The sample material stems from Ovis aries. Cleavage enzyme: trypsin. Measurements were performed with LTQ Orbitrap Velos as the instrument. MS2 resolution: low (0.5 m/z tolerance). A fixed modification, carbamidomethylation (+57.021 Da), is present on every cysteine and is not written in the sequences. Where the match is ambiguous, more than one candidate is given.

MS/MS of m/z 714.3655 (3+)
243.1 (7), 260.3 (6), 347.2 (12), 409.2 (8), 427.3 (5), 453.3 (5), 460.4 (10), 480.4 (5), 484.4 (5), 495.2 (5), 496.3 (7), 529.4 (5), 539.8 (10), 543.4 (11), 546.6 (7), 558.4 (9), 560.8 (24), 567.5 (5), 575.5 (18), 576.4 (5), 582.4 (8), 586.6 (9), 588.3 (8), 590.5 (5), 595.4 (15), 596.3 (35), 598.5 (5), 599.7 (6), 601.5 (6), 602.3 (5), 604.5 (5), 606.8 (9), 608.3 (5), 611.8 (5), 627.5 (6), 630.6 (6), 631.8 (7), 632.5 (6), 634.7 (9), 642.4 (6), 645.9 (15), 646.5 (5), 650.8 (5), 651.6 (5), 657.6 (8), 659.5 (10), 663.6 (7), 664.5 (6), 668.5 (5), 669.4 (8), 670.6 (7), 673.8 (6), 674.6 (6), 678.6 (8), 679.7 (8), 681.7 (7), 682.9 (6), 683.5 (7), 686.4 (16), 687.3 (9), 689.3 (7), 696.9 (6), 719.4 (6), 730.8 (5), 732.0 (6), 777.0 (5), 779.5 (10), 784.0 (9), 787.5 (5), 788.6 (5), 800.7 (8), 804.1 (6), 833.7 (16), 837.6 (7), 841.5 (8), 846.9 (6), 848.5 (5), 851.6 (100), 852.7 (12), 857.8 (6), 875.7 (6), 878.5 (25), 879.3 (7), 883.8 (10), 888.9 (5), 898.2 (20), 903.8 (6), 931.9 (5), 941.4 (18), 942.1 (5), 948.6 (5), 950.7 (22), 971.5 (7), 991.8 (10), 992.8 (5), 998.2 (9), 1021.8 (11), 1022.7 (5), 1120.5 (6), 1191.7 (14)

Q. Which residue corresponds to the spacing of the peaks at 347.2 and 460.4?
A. A gap of 113.2 fits leucine or isoleucine (L/I), residue mass 113.1.

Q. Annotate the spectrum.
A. {"260.3": "y2 +LK", "347.2": "y3 +S", "460.4": "y4 +L", "575.5": "y5 +D", "851.6": "y7 +FE", "950.7": "y8 +V", "1021.8": "y9 +A", "632.5": "y11²⁺ +IE", "779.5": "b7", "878.5": "b8 +V", "496.3": "b9²⁺ +I", "560.8": "b10²⁺ +E", "1191.7": "b11 +A", "596.3": "b11²⁺", "645.9": "b12²⁺ +V", "719.4": "b13²⁺ +F", "784.0": "b14²⁺ +E", "841.5": "b15²⁺ +D", "898.2": "b16²⁺ +L", "941.4": "b17²⁺ +S", "998.2": "b18²⁺ +L", "558.4": "y5-NH3", "686.4": "y6-H2O", "576.4": "y5 13C", "687.3": "y6-H2O 13C", "852.7": "y7 13C", "1022.7": "y9 13C"}

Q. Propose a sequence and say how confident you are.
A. GFEKADMVIEAVFEDLSLK
Match probability: 99%

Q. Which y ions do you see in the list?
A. y2, y3, y4, y5, y7, y8, y9 and y11.

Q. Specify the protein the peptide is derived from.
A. Trifunctional enzyme subunit alpha, mitochondrial (HADHA, B6UV59), residues 437 to 455.

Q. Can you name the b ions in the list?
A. b7, b8, b9, b10, b11, b12, b13, b14, b15, b16, b17 and b18.